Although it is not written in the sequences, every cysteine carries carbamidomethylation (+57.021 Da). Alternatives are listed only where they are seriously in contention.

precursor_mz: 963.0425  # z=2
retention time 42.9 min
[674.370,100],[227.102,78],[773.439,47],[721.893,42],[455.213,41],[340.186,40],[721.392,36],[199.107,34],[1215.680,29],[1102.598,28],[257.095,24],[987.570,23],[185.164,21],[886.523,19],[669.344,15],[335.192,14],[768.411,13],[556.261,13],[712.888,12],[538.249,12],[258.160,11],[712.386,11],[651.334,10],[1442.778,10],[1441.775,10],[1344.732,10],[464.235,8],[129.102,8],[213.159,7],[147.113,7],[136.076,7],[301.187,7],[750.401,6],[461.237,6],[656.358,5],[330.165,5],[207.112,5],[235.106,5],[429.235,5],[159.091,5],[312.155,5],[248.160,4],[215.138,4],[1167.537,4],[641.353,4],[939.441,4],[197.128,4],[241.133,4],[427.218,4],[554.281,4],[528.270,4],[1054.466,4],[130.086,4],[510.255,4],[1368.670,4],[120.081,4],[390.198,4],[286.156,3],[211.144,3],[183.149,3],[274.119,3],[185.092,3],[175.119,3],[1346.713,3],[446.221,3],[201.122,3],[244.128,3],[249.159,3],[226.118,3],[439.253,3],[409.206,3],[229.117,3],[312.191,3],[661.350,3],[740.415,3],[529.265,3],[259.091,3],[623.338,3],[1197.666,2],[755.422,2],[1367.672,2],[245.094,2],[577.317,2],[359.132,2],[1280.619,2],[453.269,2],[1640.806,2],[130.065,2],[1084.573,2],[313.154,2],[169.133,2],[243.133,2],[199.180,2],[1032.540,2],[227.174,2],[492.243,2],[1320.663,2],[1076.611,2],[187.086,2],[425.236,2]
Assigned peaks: y1 = 147.113 | y2 = 248.160 | y3 = 335.192 | y4 = 464.235 | y5 = 577.317 | y6 = 674.370 | y7 = 773.439 | y8 = 886.523 | y9 = 987.570 | y10 = 1102.598 | y11 = 1215.680 | y12 = 1344.732 | y13 = 1441.775 | y13++ = 721.392 | y1-H2O = 129.102 | y1-NH3 = 130.086 | y4-H2O = 446.221 | y6-H2O = 656.358 | y7-H2O = 755.422 | y11-H2O = 1197.666 | y13-H2O++ = 712.386 | b8-NH3++ = 461.237 | int(VP-CO) = 169.133 | int(PL-CO) = 183.149 | int(LV-CO) = 185.164 | int(VP) = 197.128 | int(PE-CO) = 199.107 | int(LD-CO) = 201.122 | int(PL) = 211.144 | int(LV) = 213.159 | int(TI) = 215.138 | int(PE) = 227.102 | int(LD) = 229.117 | int(EL) = 243.133 | int(LDT-H2O) = 312.155 | int(LDT) = 330.165 | int(PEL) = 340.186 | int(PLES) = 427.218 | int(DTIV) = 429.235 | int(LVPE) = 439.253 | int(PELD) = 455.213 | int(PELDT) = 556.261 | int(PELDTI) = 669.344 | y13-H2O++ iso1 = 712.888 | y13++ iso1 = 721.893 | y13 iso1 = 1442.778
Candidates:
1) DRLVPELDTIVPLESTK [fairly confident]
Formula: C85H145N21O29; Matched intensity: 77%; Species: Homo sapiens; Measured neutral mass: 1924.070 Da; Specificity: one end was not made by the enzyme; Order taken from the database: D1-V4

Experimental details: Sample organism: Homo sapiens. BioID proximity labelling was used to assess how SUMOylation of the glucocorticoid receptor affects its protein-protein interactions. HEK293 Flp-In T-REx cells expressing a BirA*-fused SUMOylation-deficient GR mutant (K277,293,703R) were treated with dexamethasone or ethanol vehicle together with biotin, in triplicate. Recorded for this sample: strain: Flp-In 293 T-REx; material: cells; genotype: BirA*-GR3KR SUMOylation-deficient glucocorticoid receptor (K277,293,703R), tetracycline-inducible; treatment: dexamethasone; time: 6 h; extract: Strep-Tactin biotin pull-down. The proteins were cleaved with trypsin. The instrument in this experiment was LTQ Orbitrap Elite; ions were fragmented by HCD.